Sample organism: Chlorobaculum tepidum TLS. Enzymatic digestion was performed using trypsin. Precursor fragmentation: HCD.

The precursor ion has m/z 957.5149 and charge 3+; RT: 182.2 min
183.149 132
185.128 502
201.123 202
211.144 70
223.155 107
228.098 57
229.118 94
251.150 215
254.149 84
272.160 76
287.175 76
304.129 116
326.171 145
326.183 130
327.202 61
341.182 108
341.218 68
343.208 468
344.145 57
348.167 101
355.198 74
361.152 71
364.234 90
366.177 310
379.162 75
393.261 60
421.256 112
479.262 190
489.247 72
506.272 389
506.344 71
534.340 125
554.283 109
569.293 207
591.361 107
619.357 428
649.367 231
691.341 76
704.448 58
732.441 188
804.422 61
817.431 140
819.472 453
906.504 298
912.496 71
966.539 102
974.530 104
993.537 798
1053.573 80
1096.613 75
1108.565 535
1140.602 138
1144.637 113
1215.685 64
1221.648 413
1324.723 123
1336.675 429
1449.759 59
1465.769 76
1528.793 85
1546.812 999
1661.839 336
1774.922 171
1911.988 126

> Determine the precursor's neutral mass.
First m/z − 1.00728, then × 3: 2869.523 Da.

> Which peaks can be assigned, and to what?
int. PI-CO 183.149, b2 185.128, int. SI 201.123, int. PI 211.144, int. IH-CO 223.155, int. LD 229.118, int. IH 251.150, b3-H2O 254.149, b3 272.160, int. LDP 326.171, y3-NH3 326.183, b4-H2O 341.182, int. GIGI 341.218, y3 343.208, int. DID 344.145, int. IIH 364.234, int. HLD 366.177, int. SSFG 379.162, int. GIIH 421.256, int. IHLD 479.262, y4-NH3 489.247, y4 506.272, int. PIDID 554.283, y5 619.357, y6 732.441, y7 819.472, y8 906.504, y9 993.537, b11 1096.613, y10 1108.565, y11 1221.648, b13 1324.723, y12 1336.675, y13 1449.759, y14-H2O 1528.793, y14 1546.812, y15 1661.839, y16 1774.922, y17 1911.988

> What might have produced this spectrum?
  LASSFGIGIIHLDPIDIDSSSILYPAR [very high, 99%]

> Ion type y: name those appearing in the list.
y3, y4, y5, y6, y7, y8, y9, y10, y11, y12, y13, y14, y15, y16 and y17.

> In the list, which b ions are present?
b2, b3, b11 and b13.